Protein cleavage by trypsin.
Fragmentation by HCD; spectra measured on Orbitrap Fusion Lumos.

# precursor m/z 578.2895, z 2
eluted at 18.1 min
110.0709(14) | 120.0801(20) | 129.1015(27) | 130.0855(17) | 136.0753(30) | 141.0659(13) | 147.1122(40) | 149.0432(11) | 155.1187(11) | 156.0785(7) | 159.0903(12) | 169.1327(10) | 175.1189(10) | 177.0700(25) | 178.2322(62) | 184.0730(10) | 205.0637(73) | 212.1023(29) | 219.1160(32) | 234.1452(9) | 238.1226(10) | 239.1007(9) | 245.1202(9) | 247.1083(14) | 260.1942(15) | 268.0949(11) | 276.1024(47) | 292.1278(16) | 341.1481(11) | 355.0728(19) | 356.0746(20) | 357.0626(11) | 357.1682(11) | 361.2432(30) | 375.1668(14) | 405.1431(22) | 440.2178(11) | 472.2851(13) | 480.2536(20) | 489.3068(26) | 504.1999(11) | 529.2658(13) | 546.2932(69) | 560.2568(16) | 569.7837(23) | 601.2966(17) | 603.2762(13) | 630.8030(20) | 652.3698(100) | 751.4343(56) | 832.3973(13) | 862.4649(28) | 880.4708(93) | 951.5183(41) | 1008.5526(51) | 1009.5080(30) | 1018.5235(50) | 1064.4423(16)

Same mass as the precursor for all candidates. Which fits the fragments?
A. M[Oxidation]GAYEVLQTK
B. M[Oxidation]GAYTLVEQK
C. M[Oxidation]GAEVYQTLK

Answer: C
Matches (b and y ions) = 7 for A, 6 for B and 12 for C.

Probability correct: 99%
Explained peaks:
y1 147.1122
y2 260.1942
y3 361.2432
y4 489.3068
y5 652.3698
y6 751.4343
y7 880.4708
y8 951.5183
y9 1008.5526
b2 205.0637
b3 276.1024
b4 405.1431
y1-H2O 129.1015
y1-NH3 130.0855
y4-NH3 472.2851
y7-H2O 862.4649
b2-CH4SO 141.0659
b3-CH4SO 212.1023
b4-CH4SO 341.1481
b6-CH4SO 603.2762
a2 177.0700
precursor-CH4SO 2+ 546.2932
precursor-NH3 2+ 569.7837
int. YQ 292.1278
Y immonium 136.0753